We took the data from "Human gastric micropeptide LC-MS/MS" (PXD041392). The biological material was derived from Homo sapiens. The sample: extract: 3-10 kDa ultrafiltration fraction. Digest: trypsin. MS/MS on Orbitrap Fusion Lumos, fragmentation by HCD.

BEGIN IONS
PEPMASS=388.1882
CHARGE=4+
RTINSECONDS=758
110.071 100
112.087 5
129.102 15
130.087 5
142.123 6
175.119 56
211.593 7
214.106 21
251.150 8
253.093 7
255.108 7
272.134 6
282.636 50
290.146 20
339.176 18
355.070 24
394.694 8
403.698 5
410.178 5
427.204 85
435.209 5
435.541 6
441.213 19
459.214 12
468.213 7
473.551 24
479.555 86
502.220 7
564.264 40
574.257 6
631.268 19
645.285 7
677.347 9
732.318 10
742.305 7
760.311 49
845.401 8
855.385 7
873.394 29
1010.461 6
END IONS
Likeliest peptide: LDRETEELHHDR (firm, 99%)
Modified residues: none | Calculated monoisotopic mass: 1548.7281 Da | Precursor error: -2.8 ppm | Intensity explained: 74% | Cleavages seen: 8 of 11 | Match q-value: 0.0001 | Protein match: Endothelial differentiation-related factor 1 (EDF1, O60869) | Organism: Homo sapiens | Neutral mass: 1548.724 Da
Peak assignments: Imm-H at 110.071; Imm-R-NH3 at 112.087; y1 at 175.119; y3(2+) at 214.106; internal LH at 251.150; internal HD at 253.093; y2-H2O at 272.134; y4(2+) at 282.636; y2 at 290.146; y5(2+) at 339.176; y6-H2O(2+) at 394.694; y6(2+) at 403.698; y3-NH3 at 410.178; y3 at 427.204; y10(3+) at 441.213; b11(3+) at 459.214; y11(3+) at 479.555; y4 at 564.264; y9-H2O(2+) at 574.257; y5 at 677.347; a7 at 845.401; b7-H2O at 855.385; b7 at 873.394